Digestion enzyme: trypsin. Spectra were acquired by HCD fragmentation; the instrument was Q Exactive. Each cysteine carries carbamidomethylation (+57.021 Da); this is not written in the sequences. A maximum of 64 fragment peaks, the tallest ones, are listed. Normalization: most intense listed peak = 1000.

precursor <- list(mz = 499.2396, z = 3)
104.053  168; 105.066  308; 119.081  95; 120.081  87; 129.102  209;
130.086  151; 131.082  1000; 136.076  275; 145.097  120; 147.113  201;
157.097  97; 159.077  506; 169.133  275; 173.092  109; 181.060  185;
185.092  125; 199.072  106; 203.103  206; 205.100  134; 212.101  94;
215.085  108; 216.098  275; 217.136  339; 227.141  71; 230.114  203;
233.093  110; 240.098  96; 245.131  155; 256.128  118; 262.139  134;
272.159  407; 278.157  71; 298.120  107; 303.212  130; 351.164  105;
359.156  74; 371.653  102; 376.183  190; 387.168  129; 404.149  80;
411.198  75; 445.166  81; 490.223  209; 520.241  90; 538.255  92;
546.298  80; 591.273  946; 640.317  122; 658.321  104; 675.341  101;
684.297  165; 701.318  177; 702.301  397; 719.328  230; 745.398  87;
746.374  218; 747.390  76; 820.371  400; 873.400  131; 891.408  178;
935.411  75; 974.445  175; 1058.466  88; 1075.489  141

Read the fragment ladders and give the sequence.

Precursor m/z 499.2396, charge 3+, neutral mass 1494.697 Da.

y ladder as read from the C-terminus, with water plus a proton (19.018) as the base:
y1 147.113: +128.095 = K
y2 262.139: +115.026 = D
y3 376.183: +114.044 = N
y4 490.223: +114.040 = N
y5 591.273: +101.050 = T
y6 719.328: +128.055 = Q
y7 820.371: +101.043 = T
y8 891.408: +71.037 = A
The gap from the last y ion to the whole peptide (MH+) is 604.30, which corresponds to a gap, left open

Reading from the N-terminal end, the b series starts at a proton (1.007):
b2 159.077: +158.070 = perhaps A + S, or G + T (order unknown)
b3 272.159: +113.082 = L/I

From b 272.159, y 891.408 and the neutral mass: 333.14 = perhaps F + W (order unknown)

From these steps alone: [158.070 Da]L[333.14 Da]ATQTNNDK. Leu and Ile weigh the same, so both are written L.

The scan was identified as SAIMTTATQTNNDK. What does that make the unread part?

Gap 158.070 -> SA (158.069)
Gap 333.14 -> MTT (333.136)
Its calculated mass is 1494.698 Da, and the precursor gives 1494.697.

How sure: 0.99
Marked peaks: Imm-M (104.05), y1-H2O (129.10), y1-NH3 (130.09), a2 (131.08), internal-TA-CO (145.10), y1 (147.11), b2 (159.08), internal-TA (173.09), internal-TT-H2O (185.09), internal-TT (203.10), internal-MT-CO (205.10), internal-TQ-H2O (212.10), internal-MT-H2O (215.09), internal-TN (216.10), internal-IM-CO (217.14), internal-TQ (230.11), internal-MT (233.09), internal-IM (245.13), y2 (262.14), b3 (272.16), y6-H2O++ (351.16), y3-NH3 (359.16), y3 (376.18), internal-TNND (445.17), y4 (490.22), y10-H2O++ (538.26), y5 (591.27), b7-H2O (658.32), y6-H2O (701.32), y6-NH3 (702.30), y6 (719.33), y7 (820.37), y8-H2O (873.40), y8 (891.41), y9-H2O (974.45), y10-H2O (1075.49)